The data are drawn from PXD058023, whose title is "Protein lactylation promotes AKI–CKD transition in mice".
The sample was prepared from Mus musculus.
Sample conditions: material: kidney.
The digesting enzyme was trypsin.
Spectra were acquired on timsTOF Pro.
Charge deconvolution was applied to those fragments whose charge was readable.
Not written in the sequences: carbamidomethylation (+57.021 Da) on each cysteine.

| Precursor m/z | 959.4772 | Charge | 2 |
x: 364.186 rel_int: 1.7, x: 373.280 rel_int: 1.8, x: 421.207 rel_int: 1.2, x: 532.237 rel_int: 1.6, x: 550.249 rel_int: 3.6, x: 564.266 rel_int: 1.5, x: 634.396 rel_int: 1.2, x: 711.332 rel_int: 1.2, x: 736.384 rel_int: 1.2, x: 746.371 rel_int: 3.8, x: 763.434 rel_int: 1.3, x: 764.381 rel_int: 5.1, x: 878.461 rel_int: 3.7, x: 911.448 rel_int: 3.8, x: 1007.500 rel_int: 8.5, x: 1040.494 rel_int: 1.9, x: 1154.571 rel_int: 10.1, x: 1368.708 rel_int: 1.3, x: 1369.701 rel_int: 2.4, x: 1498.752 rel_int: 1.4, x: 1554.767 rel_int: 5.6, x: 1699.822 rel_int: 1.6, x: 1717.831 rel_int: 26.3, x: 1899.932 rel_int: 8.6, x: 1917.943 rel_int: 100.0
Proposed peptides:
#1 SIYGEK(+86.04)FEDENFILK	0.90
PTMs: hydroxyisobutyrylation on K6
Monoisotopic mass: 1916.9408 Da
Explained intensity: 93%
Cleavages seen: 10 of 14
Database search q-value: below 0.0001
Protein match: Peptidyl-prolyl cis-trans isomerase A (Ppia, P17742)
Protein positions: 77-91
Measured neutral mass: 1916.940 Da
Marked peaks: {"373.280": "y(3)", "634.396": "y(5)", "763.434": "y(6)", "878.461": "y(7)", "1007.500": "y(8)", "1154.571": "y(9)", "1368.708": "y(10)", "1554.767": "y(12)", "1717.831": "y(13)", "364.186": "b(3)", "421.207": "b(4)", "550.249": "b(5)", "764.381": "b(6)", "911.448": "b(7)", "1040.494": "b(8)", "1699.822": "y(13)-H2O", "532.237": "b(5)-H2O", "746.371": "b(6)-H2O", "736.384": "a(6)", "1917.943": "precursor", "564.266": "int. YGEK(+86.04)"}